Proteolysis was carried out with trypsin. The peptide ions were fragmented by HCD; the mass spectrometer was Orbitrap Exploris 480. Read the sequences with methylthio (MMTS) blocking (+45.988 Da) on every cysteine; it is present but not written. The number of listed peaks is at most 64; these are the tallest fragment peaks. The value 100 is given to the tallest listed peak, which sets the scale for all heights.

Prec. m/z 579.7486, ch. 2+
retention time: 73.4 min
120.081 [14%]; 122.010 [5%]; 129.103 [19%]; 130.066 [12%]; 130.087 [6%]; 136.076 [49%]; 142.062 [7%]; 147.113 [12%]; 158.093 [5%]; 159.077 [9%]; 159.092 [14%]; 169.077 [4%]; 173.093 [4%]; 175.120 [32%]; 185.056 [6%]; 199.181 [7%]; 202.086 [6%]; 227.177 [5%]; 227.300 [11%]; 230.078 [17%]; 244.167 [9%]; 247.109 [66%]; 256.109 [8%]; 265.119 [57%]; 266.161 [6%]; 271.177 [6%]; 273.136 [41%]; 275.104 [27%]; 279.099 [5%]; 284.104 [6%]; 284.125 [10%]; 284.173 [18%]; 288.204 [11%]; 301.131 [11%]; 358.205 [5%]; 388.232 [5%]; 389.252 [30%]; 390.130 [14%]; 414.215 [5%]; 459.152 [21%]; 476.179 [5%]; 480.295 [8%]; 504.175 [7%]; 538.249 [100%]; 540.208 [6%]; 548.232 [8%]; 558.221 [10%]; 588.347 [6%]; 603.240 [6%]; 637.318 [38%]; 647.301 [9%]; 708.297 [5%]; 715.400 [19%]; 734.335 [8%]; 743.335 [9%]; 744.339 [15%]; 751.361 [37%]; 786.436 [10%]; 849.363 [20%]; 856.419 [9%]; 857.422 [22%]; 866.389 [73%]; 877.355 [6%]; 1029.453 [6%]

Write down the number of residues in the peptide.
Peptide length = 9 residues.

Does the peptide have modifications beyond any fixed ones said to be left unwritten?
The answer is no.

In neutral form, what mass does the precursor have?
Taking the proton mass 1.00728 off the m/z and then multiplying by 2 gives 1157.483 Da.

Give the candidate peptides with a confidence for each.
EYDNVCTLR (prob. 99%)

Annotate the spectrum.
{"y(4)": 538.249, "y(7)": 866.389, "a(2)": 265.119, "Y immonium": 136.076, "y(5)": 637.318, "y(6)": 751.361, "y(1)": 175.120, "y(3)": 389.252, "b(2)-18": 275.104, "y(7)-17": 849.363, "DN internal": 230.078, "b(3)-18": 390.130, "y(2)": 288.204, "y(6)-17": 734.335, "b(4)-18": 504.175, "b(5)-18": 603.240, "y(8)": 1029.453, "y(2)-17": 271.177, "YD internal": 279.099, "y(1)-17": 158.093}